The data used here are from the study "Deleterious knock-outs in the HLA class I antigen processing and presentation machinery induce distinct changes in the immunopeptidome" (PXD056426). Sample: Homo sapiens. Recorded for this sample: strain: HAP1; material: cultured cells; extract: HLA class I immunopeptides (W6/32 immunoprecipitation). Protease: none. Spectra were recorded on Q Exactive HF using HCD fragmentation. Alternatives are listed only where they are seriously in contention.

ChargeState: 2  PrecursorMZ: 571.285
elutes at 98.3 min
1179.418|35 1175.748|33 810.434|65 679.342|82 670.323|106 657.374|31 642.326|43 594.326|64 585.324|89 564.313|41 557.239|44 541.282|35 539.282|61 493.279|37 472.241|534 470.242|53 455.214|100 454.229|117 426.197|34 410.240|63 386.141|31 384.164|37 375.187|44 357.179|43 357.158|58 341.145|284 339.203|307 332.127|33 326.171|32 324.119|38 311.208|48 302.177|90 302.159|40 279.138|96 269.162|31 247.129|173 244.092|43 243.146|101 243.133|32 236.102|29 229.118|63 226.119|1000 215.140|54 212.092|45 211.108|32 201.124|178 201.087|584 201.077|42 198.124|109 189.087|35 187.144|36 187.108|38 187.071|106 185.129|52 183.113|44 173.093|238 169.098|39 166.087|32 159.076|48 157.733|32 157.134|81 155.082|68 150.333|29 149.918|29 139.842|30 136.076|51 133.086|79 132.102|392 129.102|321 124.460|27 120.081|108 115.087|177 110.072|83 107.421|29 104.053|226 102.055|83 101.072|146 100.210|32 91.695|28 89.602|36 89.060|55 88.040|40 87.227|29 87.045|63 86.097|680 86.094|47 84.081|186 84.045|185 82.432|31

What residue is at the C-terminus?
L/I (leucine or isoleucine).

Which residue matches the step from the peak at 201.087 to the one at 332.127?
Subtraction gives 131.040, which matches the residue mass of methionine (M) (131.040).

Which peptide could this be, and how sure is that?
AEMPQLPQDL [confident, 99%]

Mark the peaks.
86.097 is Imm-L/I | 201.087 is b2 | 472.241 is y4 | 132.102 is y1 | 339.203 is internal-PQL | 341.145 is internal-PQD | 173.093 is a2 | 104.053 is Imm-M | 84.045 is Imm-E-H2O | 247.129 is y2 | 101.072 is Imm-Q | 454.229 is y4-H2O | 670.323 is b6 | 455.214 is y4-NH3 | 585.324 is y5 | 102.055 is Imm-E | 679.342 is internal-PQLPQD | 810.434 is y7 | 229.118 is y2-H2O | 357.158 is internal-MPQ | 470.242 is internal-MPQL | 557.239 is b5 | 375.187 is y3 | 642.326 is a6 | 357.179 is y3-H2O | 564.313 is internal-PQLPQ | 88.040 is Imm-D | 332.127 is b3

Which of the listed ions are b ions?
b2, b3, b5 and b6.

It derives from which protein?
DNA polymerase alpha catalytic subunit (POLA1, P09884), residues 459 to 468.